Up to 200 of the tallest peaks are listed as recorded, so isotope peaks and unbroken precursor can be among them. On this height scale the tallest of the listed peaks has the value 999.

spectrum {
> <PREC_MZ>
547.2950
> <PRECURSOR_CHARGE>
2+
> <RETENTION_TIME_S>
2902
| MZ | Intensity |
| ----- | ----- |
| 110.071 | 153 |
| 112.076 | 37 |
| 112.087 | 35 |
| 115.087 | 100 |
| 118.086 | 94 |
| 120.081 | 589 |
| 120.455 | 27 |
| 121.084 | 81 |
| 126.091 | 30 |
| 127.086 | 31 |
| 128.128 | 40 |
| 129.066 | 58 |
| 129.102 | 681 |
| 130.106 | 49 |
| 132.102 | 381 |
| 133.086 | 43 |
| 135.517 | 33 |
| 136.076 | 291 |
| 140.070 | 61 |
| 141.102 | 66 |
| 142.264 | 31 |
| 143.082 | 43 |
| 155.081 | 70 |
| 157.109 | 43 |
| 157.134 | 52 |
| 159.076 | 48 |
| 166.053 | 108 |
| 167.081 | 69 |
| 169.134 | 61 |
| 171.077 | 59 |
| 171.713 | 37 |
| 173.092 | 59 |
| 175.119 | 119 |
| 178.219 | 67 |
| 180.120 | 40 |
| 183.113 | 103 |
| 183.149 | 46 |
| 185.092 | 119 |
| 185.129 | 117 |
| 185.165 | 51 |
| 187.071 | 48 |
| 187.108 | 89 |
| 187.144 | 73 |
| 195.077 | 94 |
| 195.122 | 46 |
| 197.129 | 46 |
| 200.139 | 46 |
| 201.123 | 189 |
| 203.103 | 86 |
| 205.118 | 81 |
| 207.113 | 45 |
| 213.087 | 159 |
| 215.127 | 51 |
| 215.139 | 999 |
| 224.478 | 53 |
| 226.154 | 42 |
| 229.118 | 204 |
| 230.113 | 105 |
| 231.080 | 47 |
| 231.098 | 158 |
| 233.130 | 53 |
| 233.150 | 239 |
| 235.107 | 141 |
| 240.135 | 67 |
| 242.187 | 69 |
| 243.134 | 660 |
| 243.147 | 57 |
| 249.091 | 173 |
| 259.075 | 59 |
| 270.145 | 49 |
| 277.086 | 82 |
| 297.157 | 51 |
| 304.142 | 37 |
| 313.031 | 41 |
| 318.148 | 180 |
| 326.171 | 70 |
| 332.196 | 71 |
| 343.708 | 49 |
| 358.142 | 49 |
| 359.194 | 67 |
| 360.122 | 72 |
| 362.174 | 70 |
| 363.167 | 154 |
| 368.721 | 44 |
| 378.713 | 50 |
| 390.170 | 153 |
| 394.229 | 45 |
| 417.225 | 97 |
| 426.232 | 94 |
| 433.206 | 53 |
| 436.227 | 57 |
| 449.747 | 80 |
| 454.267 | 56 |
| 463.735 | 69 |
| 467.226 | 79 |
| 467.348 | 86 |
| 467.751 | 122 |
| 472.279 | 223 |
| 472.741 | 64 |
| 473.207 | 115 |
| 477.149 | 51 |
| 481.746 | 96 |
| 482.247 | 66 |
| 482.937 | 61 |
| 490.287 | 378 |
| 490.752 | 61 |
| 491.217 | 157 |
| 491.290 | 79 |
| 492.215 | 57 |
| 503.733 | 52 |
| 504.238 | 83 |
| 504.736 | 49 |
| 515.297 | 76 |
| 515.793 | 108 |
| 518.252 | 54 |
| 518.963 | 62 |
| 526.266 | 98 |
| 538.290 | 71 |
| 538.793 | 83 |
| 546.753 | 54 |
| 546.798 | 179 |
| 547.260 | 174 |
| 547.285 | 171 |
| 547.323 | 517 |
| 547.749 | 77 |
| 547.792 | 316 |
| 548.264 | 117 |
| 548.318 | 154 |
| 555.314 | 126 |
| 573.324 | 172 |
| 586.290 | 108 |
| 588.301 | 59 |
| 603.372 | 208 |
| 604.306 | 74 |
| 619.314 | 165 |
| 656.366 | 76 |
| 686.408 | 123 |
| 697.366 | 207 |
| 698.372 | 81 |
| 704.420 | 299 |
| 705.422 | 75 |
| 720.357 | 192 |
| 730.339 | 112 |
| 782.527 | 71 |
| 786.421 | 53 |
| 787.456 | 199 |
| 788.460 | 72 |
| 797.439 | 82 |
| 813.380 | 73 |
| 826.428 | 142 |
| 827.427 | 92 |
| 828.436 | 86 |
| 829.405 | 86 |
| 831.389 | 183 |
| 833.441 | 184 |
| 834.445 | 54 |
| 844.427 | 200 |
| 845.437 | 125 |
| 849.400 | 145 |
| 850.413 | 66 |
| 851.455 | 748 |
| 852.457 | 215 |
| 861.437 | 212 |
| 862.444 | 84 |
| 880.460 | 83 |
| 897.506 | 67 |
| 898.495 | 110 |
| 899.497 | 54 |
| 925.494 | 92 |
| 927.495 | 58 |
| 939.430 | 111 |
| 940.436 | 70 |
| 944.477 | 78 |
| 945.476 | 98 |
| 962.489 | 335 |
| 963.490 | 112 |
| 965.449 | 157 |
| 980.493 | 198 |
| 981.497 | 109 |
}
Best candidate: LEM(ox)TIKETI
Match confidence: high, 99%
PTMs: oxidation on M3 | Elemental formula: C47H84N10O17S | Share of listed intensity explained: 41% | Bonds covered: 7 of 8 | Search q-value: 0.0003 | Source protein: Golgin subfamily A member 4 (GOLGA4, Q13439) | Protein's organism: Homo sapiens | Measured neutral mass: 1092.575 Da | Residues the ladder does not order: K6-E7
Peaks accounted for:
132.102: y1
203.103: int. ET-CO
213.087: int. ET-H2O
215.139: a2
231.080: int. M(ox)T-H2O
231.098: int. ET
233.150: y2
242.187: int. IK
243.134: b2
249.091: int. M(ox)T
259.075: int. EM(ox)-H2O
277.086: int. EM(ox)
326.171: b3-CH4SO
343.708: y6-H2O++
359.194: int. KET
362.174: a3
390.170: b3
394.229: y7-CH4SO++
417.225: y7-H2O++
426.232: y7++
472.279: y4-H2O
472.741: b8-H2O++
473.207: b4-H2O
481.746: b8++
482.247: b8++ M+1
490.287: y4
490.752: y8++
491.217: b4
491.290: y4 M+1
515.297: parent-CH4SO++
538.290: parent-H2O++
538.793: parent-H2O++ M+1
586.290: b5-H2O
603.372: y5
604.306: b5
686.408: y6-H2O
704.420: y6
705.422: y6 M+1
787.456: y7-CH4SO
788.460: y7-CH4SO M+1
797.439: b7-CH4SO
833.441: y7-H2O
834.445: y7-H2O M+1
851.455: y7
852.457: y7 M+1
861.437: b7
862.444: b7 M+1
944.477: b8-H2O
962.489: b8
963.490: b8 M+1
980.493: y8
981.497: y8 M+1

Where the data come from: Taxon: Homo sapiens. Note that the peptides were measured with no protease digestion. For these measurements the instrument was Orbitrap Fusion Lumos and fragmentation was done by HCD.